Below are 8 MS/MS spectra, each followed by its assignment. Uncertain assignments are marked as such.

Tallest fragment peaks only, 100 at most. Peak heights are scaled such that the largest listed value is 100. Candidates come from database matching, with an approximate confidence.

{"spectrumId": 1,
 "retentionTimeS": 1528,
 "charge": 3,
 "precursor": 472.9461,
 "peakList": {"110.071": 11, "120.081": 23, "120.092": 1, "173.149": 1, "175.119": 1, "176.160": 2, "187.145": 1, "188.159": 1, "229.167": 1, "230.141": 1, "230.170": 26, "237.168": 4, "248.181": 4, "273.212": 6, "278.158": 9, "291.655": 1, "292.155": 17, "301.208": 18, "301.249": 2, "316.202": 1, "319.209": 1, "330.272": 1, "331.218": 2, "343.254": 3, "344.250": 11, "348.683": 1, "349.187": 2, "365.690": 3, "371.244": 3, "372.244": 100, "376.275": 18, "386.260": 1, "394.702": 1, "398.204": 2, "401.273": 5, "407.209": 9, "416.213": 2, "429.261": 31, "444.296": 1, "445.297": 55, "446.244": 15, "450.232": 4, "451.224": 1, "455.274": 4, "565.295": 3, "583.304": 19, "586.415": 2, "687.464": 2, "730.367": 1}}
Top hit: [TMT6plex]-TN[Deamidated]HFTIPK[TMT6plex] (very strong, 99%)
Chemical formula: C60[13C]8H107N13[15N]2O17 | Theoretical neutral mass: 1415.8178 Da | Matched intensity: 36%
Ion assignments: 376.275: y1, 237.168: y2^2+, 586.415: y3, 687.464: y4, 331.218: b1, 446.244: b2, 583.304: b3, 292.155: b3^2+, 730.367: b4, 365.690: b4^2+, 416.213: b5^2+, 565.295: b3-H2O, 407.209: b5-H2O^2+, 110.071: H immonium, 120.081: F immonium, 230.170: tag ion

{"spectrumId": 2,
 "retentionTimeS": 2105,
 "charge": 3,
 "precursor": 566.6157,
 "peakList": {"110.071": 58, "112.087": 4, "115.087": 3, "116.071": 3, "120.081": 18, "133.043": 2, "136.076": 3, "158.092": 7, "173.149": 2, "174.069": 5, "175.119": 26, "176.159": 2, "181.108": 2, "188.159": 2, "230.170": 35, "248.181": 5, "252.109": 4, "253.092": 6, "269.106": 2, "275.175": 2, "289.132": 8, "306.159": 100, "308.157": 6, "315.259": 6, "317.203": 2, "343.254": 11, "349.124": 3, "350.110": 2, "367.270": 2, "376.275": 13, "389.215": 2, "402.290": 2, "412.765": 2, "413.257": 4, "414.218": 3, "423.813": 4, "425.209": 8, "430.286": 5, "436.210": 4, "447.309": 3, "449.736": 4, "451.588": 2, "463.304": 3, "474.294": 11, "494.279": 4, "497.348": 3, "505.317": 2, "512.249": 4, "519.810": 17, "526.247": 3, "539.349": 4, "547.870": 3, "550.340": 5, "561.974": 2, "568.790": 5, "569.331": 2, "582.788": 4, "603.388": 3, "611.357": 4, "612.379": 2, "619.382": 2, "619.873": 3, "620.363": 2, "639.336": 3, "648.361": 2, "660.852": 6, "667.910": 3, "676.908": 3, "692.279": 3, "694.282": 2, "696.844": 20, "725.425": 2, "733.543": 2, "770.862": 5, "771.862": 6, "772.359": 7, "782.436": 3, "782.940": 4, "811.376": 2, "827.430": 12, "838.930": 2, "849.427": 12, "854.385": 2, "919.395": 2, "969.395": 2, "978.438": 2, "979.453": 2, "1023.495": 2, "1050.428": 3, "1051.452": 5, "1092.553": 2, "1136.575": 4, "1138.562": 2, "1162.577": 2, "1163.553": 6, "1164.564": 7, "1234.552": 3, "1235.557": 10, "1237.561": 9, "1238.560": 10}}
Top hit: no reliable match

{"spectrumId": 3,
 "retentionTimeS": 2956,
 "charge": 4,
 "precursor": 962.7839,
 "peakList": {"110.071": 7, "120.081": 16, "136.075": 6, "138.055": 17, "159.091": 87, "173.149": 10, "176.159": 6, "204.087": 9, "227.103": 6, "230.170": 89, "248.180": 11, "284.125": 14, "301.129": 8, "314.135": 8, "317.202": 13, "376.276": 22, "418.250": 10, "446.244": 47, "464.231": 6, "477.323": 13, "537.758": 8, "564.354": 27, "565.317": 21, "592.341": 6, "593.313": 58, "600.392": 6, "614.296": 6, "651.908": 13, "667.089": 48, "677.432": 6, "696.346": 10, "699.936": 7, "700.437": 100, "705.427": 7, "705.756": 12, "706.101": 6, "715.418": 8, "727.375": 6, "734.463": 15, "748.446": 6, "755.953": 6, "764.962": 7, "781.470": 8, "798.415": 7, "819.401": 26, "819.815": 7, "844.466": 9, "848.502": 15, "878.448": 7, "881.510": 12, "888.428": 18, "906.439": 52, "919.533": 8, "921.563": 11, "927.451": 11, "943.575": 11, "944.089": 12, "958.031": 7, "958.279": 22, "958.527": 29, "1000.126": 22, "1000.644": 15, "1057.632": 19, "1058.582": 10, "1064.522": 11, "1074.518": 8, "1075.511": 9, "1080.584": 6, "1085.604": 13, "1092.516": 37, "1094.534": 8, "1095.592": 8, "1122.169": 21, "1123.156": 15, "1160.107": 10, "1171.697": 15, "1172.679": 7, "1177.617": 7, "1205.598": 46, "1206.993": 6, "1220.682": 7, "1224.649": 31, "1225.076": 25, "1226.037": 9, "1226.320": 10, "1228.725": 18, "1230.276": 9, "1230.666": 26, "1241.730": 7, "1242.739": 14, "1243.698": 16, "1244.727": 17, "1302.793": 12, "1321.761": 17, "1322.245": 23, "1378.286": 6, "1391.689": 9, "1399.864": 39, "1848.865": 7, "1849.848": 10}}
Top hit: [TMT6plex]-SEFPESWLWNVEDLK[TMT6plex]EPPK[TMT6plex]NGISTK[TMT6plex] via the M+1 peak (very strong, 99%)
Chemical formula: C166[13C]16H280N36[15N]4O50 | Theoretical neutral mass: 3846.1015 Da | Matched intensity: 70%
Ion assignments: 376.276: y1, 477.323: y2, 564.354: y3, 677.432: y4, 734.463: y5, 848.502: y6, 1302.793: y8, 651.908: y8^2+, 1399.864: y9, 700.437: y9^2+, 764.962: y10^2+, 943.575: y11^2+, 1000.126: y12^2+, 667.089: y12^3+, 1057.632: y13^2+, 705.427: y13^3+, 1122.169: y14^2+, 748.446: y14^3+, 1171.697: y15^2+, 781.470: y15^3+, 1228.725: y16^2+, 1321.761: y17^2+, 881.510: y17^3+, 1378.286: y18^2+, 1085.604: y22^3+, 317.202: b1, 446.244: b2, 593.313: b3, 819.401: b5, 906.439: b6, 1092.516: b7, 1205.598: b8, 1391.689: b9, 1848.865: b13, 1160.107: b15^2+, 755.953: y10-H2O^2+, 888.428: b6-H2O, 1074.518: b7-H2O, 418.250: a2, 565.317: a3, 878.448: a6, 1064.522: a7, 958.031: precursor-H2O^4+, 958.279: precursor-NH3^4+, 227.103: internal-PE, 301.129: internal-WN, 314.135: internal-PES, 600.392: internal-LK[TMT6plex]E, 715.418: internal-EDLK[TMT6plex], 120.081: F immonium, 159.091: W immonium, 230.170: tag ion, 705.756: y13^3+ isotope, 958.527: precursor-NH3^4+ isotope

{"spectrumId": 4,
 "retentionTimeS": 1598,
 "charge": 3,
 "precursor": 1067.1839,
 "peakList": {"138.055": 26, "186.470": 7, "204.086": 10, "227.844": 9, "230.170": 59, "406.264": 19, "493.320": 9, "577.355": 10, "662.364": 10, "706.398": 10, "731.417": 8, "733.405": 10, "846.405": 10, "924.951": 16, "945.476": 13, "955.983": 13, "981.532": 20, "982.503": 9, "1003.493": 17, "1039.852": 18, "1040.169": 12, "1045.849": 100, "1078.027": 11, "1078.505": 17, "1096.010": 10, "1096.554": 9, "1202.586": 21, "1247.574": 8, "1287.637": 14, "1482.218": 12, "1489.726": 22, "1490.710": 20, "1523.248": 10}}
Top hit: [TMT6plex]-M[Oxidation]FTTAPDQVDK[TMT6plex]EDEDFQESNK[TMT6plex] + a sodium ion in place of a proton (+21.982 Da) (site open) (very weak, 35%)
Ion assignments: 577.355: y3, 706.398: y4, 981.532: y6, 1096.554: y7, 1247.574: y8, 924.951: y11^2+, 1096.010: y14^2+, 1045.849: precursor-CH4SO^3+, 230.170: tag ion

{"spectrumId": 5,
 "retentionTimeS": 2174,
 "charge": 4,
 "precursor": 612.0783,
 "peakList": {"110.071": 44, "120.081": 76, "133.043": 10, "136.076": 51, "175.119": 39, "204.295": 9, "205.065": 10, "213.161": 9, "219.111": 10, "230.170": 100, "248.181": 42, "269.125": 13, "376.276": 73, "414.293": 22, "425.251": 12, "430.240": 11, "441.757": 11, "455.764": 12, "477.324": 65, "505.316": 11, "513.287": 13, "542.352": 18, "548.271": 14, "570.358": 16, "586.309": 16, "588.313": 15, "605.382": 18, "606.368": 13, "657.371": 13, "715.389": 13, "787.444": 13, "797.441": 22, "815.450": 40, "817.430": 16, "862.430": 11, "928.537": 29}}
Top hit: [TMT6plex]-AIQDGTIVLM[Oxidation]GTYDDGATK[TMT6plex] via the M+2 peak (strong, 90%)
Chemical formula: C100[13C]8H177N23[15N]2O36S | Theoretical neutral mass: 2442.2718 Da | Matched intensity: 53%
Ion assignments: 376.276: y1, 477.324: y2, 605.382: y4, 414.293: b2, 542.352: b3, 657.371: b4, 815.450: b6, 928.537: b7, 817.430: y6-H2O, 797.441: b6-H2O, 205.065: internal-M[Oxidation]G, 213.161: internal-IV, 136.076: Y immonium, 230.170: tag ion

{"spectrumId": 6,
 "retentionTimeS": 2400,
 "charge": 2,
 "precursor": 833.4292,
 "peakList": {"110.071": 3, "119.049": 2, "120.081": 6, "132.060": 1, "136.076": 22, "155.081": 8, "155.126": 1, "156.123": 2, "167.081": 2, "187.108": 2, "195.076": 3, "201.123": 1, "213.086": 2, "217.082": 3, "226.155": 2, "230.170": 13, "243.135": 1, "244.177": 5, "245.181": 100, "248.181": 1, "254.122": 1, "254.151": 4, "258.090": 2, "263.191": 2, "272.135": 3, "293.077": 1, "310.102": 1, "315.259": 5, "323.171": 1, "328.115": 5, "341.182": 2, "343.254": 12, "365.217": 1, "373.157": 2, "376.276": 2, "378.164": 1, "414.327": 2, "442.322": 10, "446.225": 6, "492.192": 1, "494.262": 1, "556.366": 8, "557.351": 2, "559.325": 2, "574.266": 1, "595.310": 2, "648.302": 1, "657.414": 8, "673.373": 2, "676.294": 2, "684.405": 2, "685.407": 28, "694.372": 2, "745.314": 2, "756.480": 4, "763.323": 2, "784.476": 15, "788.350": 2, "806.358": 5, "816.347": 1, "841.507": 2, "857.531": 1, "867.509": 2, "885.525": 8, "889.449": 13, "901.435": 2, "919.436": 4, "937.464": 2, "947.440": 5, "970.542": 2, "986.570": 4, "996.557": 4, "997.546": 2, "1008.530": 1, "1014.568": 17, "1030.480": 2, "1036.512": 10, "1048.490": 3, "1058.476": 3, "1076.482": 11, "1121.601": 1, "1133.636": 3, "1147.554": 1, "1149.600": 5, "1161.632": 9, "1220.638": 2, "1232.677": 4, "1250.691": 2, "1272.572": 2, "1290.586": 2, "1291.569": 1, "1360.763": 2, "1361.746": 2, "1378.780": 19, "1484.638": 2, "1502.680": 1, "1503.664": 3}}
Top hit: [TMT6plex]-LSENTDFLAPGVSS (moderate, 75%)
Ion assignments: 446.225: y5, 343.254: b1, 559.325: b3, 673.373: b4, 889.449: b6, 1036.512: b7, 1149.600: b8, 1220.638: b9, 315.259: a1, 1121.601: a8, 120.081: F immonium, 230.170: tag ion

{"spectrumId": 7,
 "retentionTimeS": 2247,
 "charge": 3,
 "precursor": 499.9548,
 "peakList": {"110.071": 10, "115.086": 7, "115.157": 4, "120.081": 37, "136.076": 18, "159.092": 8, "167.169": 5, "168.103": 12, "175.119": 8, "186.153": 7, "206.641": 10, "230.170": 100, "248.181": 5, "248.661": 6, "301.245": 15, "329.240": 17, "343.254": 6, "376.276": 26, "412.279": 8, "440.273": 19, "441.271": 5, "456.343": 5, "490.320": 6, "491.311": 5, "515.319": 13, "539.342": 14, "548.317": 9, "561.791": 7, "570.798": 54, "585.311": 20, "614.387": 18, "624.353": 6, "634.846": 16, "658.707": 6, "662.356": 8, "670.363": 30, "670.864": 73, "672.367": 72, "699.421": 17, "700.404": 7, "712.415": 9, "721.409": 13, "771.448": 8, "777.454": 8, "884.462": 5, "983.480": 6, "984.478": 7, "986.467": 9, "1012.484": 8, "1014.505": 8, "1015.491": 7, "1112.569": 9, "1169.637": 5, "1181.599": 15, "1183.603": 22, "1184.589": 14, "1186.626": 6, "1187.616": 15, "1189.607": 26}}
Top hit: [TMT6plex]-VWVYPPEK[TMT6plex], carrying a sodium ion in place of a proton (+21.982 Da) at an undetermined site (strong, 90%)
Ion assignments: 376.276: y1, 624.353: y3, 721.409: y4, 884.462: y5, 585.311: y7^2+, 329.240: b1, 515.319: b2, 614.387: b3, 777.454: b4, 301.245: a1, 136.076: Y immonium, 159.092: W immonium, 230.170: tag ion

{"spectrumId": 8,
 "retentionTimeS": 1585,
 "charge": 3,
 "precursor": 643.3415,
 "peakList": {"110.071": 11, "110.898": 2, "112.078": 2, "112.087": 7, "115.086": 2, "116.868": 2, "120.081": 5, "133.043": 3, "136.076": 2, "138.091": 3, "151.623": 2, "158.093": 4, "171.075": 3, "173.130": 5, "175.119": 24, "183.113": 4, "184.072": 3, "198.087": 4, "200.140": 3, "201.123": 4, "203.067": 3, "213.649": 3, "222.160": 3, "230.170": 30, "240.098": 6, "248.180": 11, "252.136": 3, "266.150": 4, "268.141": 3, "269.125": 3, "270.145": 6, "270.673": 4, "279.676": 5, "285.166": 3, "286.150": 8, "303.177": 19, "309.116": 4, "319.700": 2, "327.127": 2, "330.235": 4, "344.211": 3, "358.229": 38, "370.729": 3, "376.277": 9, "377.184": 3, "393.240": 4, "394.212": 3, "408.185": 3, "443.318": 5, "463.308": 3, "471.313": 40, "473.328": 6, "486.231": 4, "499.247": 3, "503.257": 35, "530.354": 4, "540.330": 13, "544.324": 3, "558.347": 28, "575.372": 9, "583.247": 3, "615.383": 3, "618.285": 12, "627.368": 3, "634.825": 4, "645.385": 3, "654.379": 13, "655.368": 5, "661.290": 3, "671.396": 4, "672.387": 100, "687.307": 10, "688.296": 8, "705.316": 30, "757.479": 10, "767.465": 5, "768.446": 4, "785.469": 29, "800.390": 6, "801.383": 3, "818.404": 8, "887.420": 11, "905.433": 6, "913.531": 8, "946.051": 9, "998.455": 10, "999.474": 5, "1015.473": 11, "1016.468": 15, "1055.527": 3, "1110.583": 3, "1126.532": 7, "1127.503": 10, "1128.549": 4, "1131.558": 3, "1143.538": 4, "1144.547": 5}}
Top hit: [TMT6plex]-QISNLQQS[Dehydrated]ISDAEQR (moderate, 80%)
Ion assignments: 175.119: y1, 303.177: y2, 503.257: y4, 618.285: y5, 705.316: y6, 818.404: y7, 887.420: y8, 1015.473: y9, 1143.538: y10, 358.229: b1, 471.313: b2, 558.347: b3, 672.387: b4, 785.469: b5, 913.531: b6, 158.093: y1-NH3, 285.166: y2-H2O, 286.150: y2-NH3, 486.231: y4-NH3, 687.307: y6-H2O, 688.296: y6-NH3, 800.390: y7-H2O, 998.455: y9-NH3, 540.330: b3-H2O, 654.379: b4-H2O, 767.465: b5-H2O, 768.446: b5-NH3, 330.235: a1, 443.318: a2, 530.354: a3, 757.479: a5, 173.130: internal-IS-CO, 183.113: internal-S[Dehydrated]I, 198.087: internal-QS[Dehydrated], 201.123: internal-IS, 203.067: internal-SD, 252.136: internal-S[Dehydrated]IS-H2O, 270.145: internal-S[Dehydrated]IS, 112.087: R-NH3 immonium, 230.170: tag ion, 1144.547: y10 isotope

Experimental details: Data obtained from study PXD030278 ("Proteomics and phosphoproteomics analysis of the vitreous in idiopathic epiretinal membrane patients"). Sampled organism(s): Homo sapiens. Recorded for this sample: material: vitreous humor. Enzymatic digestion was performed using trypsin. Fragmentation was carried out by HCD, with Orbitrap Exploris 480 as the instrument.